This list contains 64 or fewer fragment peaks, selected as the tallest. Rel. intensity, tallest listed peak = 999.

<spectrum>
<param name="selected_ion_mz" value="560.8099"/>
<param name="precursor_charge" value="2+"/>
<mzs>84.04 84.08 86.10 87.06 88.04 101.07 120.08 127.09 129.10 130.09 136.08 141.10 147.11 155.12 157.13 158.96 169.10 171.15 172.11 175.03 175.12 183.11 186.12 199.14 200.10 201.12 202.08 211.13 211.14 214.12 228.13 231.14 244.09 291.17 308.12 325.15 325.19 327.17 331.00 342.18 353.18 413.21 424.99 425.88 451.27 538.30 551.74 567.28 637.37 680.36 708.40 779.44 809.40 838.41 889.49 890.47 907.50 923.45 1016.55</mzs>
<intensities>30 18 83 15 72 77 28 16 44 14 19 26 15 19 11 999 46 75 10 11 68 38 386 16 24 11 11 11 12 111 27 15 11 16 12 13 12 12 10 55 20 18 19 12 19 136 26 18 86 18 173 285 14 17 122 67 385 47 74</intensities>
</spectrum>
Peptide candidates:
  NVQAAVSYLR	0.99
Modifications: none
Precursor error: +1.4 ppm
Source protein: Putative dienelactone hydrolase family (NVIE_024180, A0A060HMH0)
Observed mass: 1119.605 Da
Stretches of unproven order: N1-V2, Y8-L9
Peak annotations:
Q-NH3 immonium 84.04
L/I immonium 86.10
a1 87.06
Q immonium 101.07
Y immonium 136.08
internal-QA-CO 172.11
y1 175.12
a2 186.12
internal-QA 200.10
b2 214.12
internal-VQ 228.13
b3-NH3 325.15
b3 342.18
b4 413.21
y3 451.27
y4 538.30
y5 637.37
y6 708.40
y7 779.44
y8-H2O 889.49
y8-NH3 890.47
y8 907.50

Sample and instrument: The specimen is from Nitrososphaera viennensis EN76. Sample conditions: strain: EN76; material: membrane fraction; medium: freshwater medium with ammonium chloride and pyruvate; setting: continuous bioreactor culture; extract: n-dodecyl-beta-D-maltoside solubilised membrane proteins, gel bands. Enzyme: trypsin. Note that the instrument was Q Exactive HF. The software merged each recognised isotope cluster into one peak at charge 1.